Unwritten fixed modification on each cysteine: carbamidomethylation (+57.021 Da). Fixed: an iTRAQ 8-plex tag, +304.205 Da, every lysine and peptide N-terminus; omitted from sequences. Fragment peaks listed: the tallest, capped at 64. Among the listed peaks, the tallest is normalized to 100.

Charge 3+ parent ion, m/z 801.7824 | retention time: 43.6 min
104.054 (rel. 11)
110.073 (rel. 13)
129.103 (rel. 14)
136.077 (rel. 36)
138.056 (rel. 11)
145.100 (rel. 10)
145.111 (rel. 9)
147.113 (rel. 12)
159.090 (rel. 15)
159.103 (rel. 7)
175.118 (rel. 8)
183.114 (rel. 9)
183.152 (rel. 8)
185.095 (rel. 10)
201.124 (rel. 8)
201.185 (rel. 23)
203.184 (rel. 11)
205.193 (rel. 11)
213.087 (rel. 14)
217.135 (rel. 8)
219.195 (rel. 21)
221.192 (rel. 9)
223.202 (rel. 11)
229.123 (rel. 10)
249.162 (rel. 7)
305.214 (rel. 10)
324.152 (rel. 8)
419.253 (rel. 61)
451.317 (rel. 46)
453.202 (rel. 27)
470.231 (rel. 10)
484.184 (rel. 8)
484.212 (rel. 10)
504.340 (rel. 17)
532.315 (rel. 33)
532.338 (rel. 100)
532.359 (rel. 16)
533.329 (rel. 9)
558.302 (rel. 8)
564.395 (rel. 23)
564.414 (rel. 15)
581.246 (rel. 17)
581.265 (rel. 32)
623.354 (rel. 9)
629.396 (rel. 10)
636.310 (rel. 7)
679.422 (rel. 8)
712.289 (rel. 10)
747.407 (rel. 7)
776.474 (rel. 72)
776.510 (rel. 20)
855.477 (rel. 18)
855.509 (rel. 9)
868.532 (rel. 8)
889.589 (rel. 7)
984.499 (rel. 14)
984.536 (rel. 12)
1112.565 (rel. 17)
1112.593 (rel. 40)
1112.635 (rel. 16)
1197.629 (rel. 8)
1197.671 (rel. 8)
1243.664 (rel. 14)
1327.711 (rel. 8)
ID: NLPPEEQMISALPDIK
P(correct): 99%
Elemental formula: C93[13C]14H179N25[15N]2O32S | Calculated mass: 2402.3341 Da | Matched intensity: 40% | Species: Felis catus
Identified fragments: 104.054 = Imm-M; 324.152 = PPE internal; 419.253 = b1; 451.317 = y1; 504.340 = a2; 532.338 = b2; 564.395 = y2; 629.396 = b3; 679.422 = y3; 712.289 = PPEEQM internal; 776.474 = y4; 855.477 = b5; 984.536 = b6; 1112.593 = b7

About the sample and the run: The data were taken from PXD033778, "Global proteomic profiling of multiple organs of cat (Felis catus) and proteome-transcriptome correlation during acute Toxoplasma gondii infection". Source organism: Felis catus. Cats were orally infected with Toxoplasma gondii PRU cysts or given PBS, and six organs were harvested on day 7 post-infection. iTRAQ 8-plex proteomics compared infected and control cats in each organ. Recorded for this sample: time: 7 days post-infection. enzyme=trypsin. MS instrument: TripleTOF 5600.